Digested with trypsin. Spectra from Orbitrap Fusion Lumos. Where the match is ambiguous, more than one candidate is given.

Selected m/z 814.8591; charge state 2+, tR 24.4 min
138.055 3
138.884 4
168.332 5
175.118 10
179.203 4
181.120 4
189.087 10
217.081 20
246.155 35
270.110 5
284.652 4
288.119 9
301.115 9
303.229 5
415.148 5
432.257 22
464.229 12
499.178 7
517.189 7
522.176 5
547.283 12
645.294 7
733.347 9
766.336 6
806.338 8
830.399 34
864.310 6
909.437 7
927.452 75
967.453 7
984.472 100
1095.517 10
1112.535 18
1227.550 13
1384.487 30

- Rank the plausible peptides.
  SEANDQGPPGEDGVTR - very high

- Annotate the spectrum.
  y1: 175.118
a2: 189.087
b2: 217.081
b3-H2O: 270.110
b3: 288.119
internal AND: 301.115
y4: 432.257
y9++: 464.229
b5-H2O: 499.178
b5: 517.189
y5: 547.283
y7: 733.347
y8: 830.399
y9-H2O: 909.437
y9: 927.452
y10-NH3: 967.453
y10: 984.472
y11: 1112.535
y12: 1227.550

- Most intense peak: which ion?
  m/z: 984.472 | Ion: y10 | Description: the last 10 residues (GPPGEDGVTR), charge 1+

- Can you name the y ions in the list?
  y1, y4, y5, y7, y8, y9, y10, y11 and y12.

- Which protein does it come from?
  Thioredoxin-related transmembrane protein 4 (TMX4, Q9H1E5), residues 294 to 309.